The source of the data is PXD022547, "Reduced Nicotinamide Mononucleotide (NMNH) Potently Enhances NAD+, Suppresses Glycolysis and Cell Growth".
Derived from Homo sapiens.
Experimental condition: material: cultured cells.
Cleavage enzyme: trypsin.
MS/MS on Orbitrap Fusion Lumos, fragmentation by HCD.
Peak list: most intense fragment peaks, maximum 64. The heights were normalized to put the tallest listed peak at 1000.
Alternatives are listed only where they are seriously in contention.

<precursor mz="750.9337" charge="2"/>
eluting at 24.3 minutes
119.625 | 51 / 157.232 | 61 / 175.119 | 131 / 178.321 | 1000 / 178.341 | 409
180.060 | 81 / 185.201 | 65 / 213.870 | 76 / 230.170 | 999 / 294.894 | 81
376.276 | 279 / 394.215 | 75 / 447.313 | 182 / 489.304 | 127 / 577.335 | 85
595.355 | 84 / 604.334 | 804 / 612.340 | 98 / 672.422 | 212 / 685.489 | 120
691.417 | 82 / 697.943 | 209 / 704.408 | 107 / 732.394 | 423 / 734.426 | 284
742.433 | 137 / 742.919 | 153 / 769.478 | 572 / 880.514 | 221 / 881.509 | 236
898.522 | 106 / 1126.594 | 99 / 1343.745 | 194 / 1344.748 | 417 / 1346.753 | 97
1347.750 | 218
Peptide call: K[TMT6plex]MDQPPQAK[TMT6plex] - fairly high
Modified residues: a TMT 6/10/11-plex tag on K1 and a TMT 6/10/11-plex tag on K9
Molecular formula: C60[13C]8H115N15[15N]2O18S
Theoretical neutral mass: 1499.8536 Da
Precursor error: -0.5 ppm
Backbone bonds with an ion: 6 of 8
Taxon: Homo sapiens
Measured neutral mass: 1499.853 Da
Residues whose order the peaks leave open: K1-M2, P6-Q7
Marked peaks: 376.276 is y1; 447.313 is y2; 672.422 is y4; 769.478 is y5; 489.304 is b2; 604.334 is b3; 732.394 is b4; 880.514 is y6-NH3; 230.170 is whole tag